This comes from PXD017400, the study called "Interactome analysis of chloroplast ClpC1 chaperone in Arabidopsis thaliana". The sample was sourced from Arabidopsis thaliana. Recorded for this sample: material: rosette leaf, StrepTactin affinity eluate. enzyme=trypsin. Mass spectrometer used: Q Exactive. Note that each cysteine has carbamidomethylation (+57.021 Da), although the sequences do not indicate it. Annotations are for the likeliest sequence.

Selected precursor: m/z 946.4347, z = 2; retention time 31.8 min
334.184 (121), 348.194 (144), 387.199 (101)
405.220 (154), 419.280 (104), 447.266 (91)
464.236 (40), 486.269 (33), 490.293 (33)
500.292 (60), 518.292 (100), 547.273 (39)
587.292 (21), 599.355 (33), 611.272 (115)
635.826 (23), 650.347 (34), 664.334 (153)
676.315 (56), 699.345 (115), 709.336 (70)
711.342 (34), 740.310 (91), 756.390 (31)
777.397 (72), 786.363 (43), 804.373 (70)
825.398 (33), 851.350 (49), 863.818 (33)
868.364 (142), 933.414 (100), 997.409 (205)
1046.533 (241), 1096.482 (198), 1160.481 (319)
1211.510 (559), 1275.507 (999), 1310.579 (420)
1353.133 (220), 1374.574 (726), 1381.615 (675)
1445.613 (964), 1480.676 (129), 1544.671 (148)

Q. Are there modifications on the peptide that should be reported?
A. Yes, the peptide carries oxidation on M12.

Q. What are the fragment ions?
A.
464.236	y4+
611.272	y5+
740.310	y6+
868.364	y7+
997.409	y8+
1160.481	y9+
1275.507	y10+
1374.574	y11+
1445.613	y12+
1544.671	y13+
348.194	b3+
447.266	b4+
518.292	b5+
547.273	y5-CH4SO+
676.315	y6-CH4SO+
804.373	y7-CH4SO+
851.350	y7-NH3+
933.414	y8-CH4SO+
1096.482	y9-CH4SO+
1211.510	y10-CH4SO+
1310.579	y11-CH4SO+
1381.615	y12-CH4SO+
1480.676	y13-CH4SO+
500.292	b5-H2O+
599.355	b6-H2O+

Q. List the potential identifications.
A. LSFVAVDYEQEM[+15.9949]ETSK
Certainty: confident